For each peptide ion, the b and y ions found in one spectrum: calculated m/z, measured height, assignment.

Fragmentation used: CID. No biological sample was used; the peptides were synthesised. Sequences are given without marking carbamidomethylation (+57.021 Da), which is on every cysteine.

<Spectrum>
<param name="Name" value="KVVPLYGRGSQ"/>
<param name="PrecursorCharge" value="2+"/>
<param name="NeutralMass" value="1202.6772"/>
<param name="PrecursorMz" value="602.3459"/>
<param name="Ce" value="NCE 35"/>
<moz>228.171 234.108 269.192 291.130 327.239 334.162 379.234 390.704 424.292 439.230 447.231 457.285 488.764 504.252 529.311 537.376 538.298 667.316 700.439 757.461 780.400 877.453 913.562 970.583 976.521 1057.615 1075.589</moz>
<I>2 1 1 1 17 1 1 1 1 9 1 1 13 5 2 2 2 7 3 1 4 100 1 1 20 2 10</I>
<assignment>"b2" "y2" "b5²⁺" "y3" "b3" "y6²⁺" "b7²⁺" "y7²⁺" "b4" "y8²⁺" "y4" "b8²⁺" "y9²⁺" "y5" "b10²⁺" "b5" "y10²⁺" "y6" "b6" "b7" "y7" "y8" "b8" "b9" "y9" "b10" "y10"</assignment>
</Spectrum>

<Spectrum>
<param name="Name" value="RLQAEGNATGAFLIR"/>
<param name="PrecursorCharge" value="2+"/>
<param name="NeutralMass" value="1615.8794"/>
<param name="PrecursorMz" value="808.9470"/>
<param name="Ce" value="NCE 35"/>
<moz>270.192 288.203 385.201 389.235 398.251 401.287 420.720 469.288 471.244 481.775 499.754 510.285 535.273 548.355 598.331 608.807 610.325 619.393 655.352 665.349 674.354 676.414 721.891 769.395 777.462 840.432 848.499 941.480 962.542 998.501 1019.563 1069.538 1148.606 1216.607 1219.643 1329.691 1347.702 1442.775 1460.786</moz>
<I>4 4 5 3 4 6 2 10 3 2 7 2 10 6 52 14 3 4 6 13 5 13 5 15 50 12 13 14 6 9 100 41 13 35 25 36 16 43 26</I>
<assignment>"b2" "y2" "b7²⁺" "y7²⁺" "b3" "y3" "b8²⁺" "b4" "b9²⁺" "y9²⁺" "b10²⁺" "y10²⁺" "b11²⁺" "y4" "b5" "b12²⁺" "y12²⁺" "y5" "b6" "b13²⁺" "y13²⁺" "y6" "b14²⁺" "b7" "y7" "b8" "y8" "b9" "y9" "b10" "y10" "b11" "y11" "b12" "y12" "b13" "y13" "b14" "y14"</assignment>
</Spectrum>

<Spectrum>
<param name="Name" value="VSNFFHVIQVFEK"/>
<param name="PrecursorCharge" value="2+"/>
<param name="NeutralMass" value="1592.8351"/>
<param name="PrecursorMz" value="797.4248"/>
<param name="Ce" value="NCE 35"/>
<moz>276.155 301.151 382.221 416.211 423.224 431.755 448.219 472.753 500.285 522.292 536.782 573.819 586.317 595.287 647.353 650.351 659.851 704.375 724.372 732.346 747.891 763.435 831.415 862.503 944.499 999.562 1072.557 1146.631 1171.626 1293.699 1318.694 1407.742 1447.737 1494.774</moz>
<I>5 5 1 1 29 2 9 1 10 22 4 4 5 10 16 26 2 59 7 31 42 66 42 52 27 100 24 50 40 9 15 2 16 1</I>
<assignment>"y2" "b3" "y6²⁺" "b7²⁺" "y3" "y7²⁺" "b4" "b8²⁺" "y8²⁺" "y4" "b9²⁺" "y9²⁺" "b10²⁺" "b5" "y10²⁺" "y5" "b11²⁺" "y11²⁺" "b12²⁺" "b6" "y12²⁺" "y6" "b7" "y7" "b8" "y8" "b9" "y9" "b10" "y10" "b11" "y11" "b12" "y12"</assignment>
</Spectrum>

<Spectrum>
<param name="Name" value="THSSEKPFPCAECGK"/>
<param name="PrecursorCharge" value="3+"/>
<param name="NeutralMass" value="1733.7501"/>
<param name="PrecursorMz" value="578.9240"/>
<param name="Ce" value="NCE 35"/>
<moz>204.134 207.093 239.114 247.107 326.146 362.641 364.165 384.188 411.168 413.178 457.722 484.702 493.208 506.248 533.228 542.221 564.245 597.276 621.782 661.797 670.315 686.304 705.313 724.275 748.829 766.319 767.368 817.359 821.328 914.437 968.396 1065.449 1193.544 1322.587 1371.600</moz>
<I>1 1 23 1 3 1 4 1 20 1 8 1 1 1 5 3 7 3 1 2 2 3 31 3 100 1 1 1 19 5 1 11 1 1 1</I>
<assignment>"y2" "b4²⁺" "b2" "y4²⁺" "b3" "y6²⁺" "y3" "b7²⁺" "y7²⁺" "b4" "b8²⁺" "y8²⁺" "y4" "b9²⁺" "y9²⁺" "b5" "y5" "y10²⁺" "b11²⁺" "y11²⁺" "b6" "b12²⁺" "y12²⁺" "y6" "y13²⁺" "b13²⁺" "b7" "y14²⁺" "y7" "b8" "y8" "y9" "y10" "y11" "b12"</assignment>
</Spectrum>

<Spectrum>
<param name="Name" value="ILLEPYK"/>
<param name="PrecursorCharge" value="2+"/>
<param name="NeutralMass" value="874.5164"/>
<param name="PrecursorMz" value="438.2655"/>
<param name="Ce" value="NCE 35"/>
<moz>147.113 227.175 310.176 325.181 340.259 381.723 407.229 469.302 536.271 566.355 649.356 729.418 762.440</moz>
<I>1 27 1 1 2 1 4 2 6 1 100 1 8</I>
<assignment>"y1" "b2" "y2" "y5²⁺" "b3" "y6²⁺" "y3" "b4" "y4" "b5" "y5" "b6" "y6"</assignment>
</Spectrum>